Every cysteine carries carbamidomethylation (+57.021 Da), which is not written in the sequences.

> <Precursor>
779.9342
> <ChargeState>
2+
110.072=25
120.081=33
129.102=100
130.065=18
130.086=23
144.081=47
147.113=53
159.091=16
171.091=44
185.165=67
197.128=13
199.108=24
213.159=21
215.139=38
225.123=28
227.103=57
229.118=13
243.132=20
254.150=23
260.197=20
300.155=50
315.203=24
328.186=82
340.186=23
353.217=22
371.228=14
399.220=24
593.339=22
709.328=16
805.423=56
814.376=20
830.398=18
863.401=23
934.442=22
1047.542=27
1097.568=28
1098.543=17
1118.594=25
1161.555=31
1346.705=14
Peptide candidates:
1. LVDLANKPDWFLK 99%
Calculated monoisotopic mass: 1557.8555 Da
Precursor error: -1.1 ppm
Bonds covered: 7 of 12
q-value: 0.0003
Species: Brachypodium distachyon
Precursor neutral mass: 1557.854 Da
Interpreted peaks:
147.113 → y1
260.197 → y2
593.339 → y4
805.423 → y6
1118.594 → y9
1346.705 → y11
213.159 → b2
328.186 → b3
129.102 → y1-H2O
130.086 → y1-NH3
185.165 → a2
300.155 → int. DLA
399.220 → int. VDLA
120.081 → imm(F)
159.091 → imm(W)

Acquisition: Derived from Brachypodium distachyon. Protease used: trypsin. The experiment used Q Exactive HF as its mass spectrometer. Fragment peaks have been charge-reduced to 1+ wherever their charge could be determined.